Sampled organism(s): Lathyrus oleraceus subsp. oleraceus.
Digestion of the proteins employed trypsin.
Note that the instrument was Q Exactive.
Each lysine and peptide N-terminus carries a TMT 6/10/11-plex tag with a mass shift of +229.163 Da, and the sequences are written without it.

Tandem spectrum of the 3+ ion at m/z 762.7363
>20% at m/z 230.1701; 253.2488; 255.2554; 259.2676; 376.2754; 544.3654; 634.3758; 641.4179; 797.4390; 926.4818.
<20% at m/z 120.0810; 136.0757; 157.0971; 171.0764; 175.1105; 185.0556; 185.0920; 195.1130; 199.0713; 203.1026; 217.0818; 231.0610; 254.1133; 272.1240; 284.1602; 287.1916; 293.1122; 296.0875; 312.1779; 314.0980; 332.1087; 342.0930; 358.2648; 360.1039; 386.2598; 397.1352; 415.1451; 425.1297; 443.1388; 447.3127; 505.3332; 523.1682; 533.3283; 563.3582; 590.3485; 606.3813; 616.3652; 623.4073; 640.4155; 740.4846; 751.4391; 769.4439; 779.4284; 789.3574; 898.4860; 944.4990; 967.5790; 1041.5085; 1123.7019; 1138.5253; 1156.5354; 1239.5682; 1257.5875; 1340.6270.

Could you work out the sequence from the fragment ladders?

Neutral precursor mass: 2285.187 Da, from m/z 762.7363 at charge 3+.

Beginning at water plus a proton (19.018), read the y ions from the C-terminus:
y1 376.2754: +357.2576 = K(+229.16)
y2 447.3127: +71.0373 = A
y3 544.3654: +97.0527 = P
y4 641.4179: +97.0525 = P
y5 740.4846: +99.0667 = V
Last y ion to whole peptide (MH+): 1545.71 = residues not identified by this step

b series, read from the N-terminus, starting from a proton (1.007):
b1 287.1916: +286.1843 = G with the terminal +229.16
b2 386.2598: +99.0682 = V
b3 533.3283: +147.0685 = F
b4 634.3758: +101.0475 = T
b5 797.4390: +163.0632 = Y
b6 926.4818: +129.0428 = E
b7 1041.5085: +115.0267 = possibly D
b8 1156.5354: +115.0269 = D
b9 1257.5875: +101.0521 = T

Joining the ladders at b 1257.5875 and y 740.4846: 289.13 = residues not identified by this step

That gives GVFTYE[gap 115.0267]DT[gap 289.13]VPPAK; these steps do not settle the rest.

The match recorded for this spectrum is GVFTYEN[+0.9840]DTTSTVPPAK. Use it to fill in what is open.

- N[+0.9840]: calculated 115.027, observed 115.0267
- TST: calculated 289.127, observed 289.13
Peptide mass: 2285.183 Da (calculated).

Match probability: 99%
Peak labels:
376.2754: y1
447.3127: y2
544.3654: y3
641.4179: y4
740.4846: y5
287.1916: b1
386.2598: b2
533.3283: b3
634.3758: b4
797.4390: b5
926.4818: b6
1041.5085: b7
1156.5354: b8
1257.5875: b9
623.4073: y4-H2O
616.3652: b4-H2O
779.4284: b5-H2O
1138.5253: b8-H2O
1239.5682: b9-H2O
1340.6270: b10-H2O
358.2648: a2
505.3332: a3
606.3813: a4
769.4439: a5
898.4860: a6
185.0920: int. TT-H2O
195.1130: int. PP
199.0713: int. DT-H2O
203.1026: int. TT
217.0818: int. DT
231.0610: int. N[+0.9840]D
293.1122: int. YE
314.0980: int. N[+0.9840]DT-H2O
332.1087: int. N[+0.9840]DT
342.0930: int. EN[+0.9840]D-H2O
360.1039: int. EN[+0.9840]D
523.1682: int. YEN[+0.9840]D
120.0810: imm(F)
136.0757: imm(Y)
230.1701: intact tag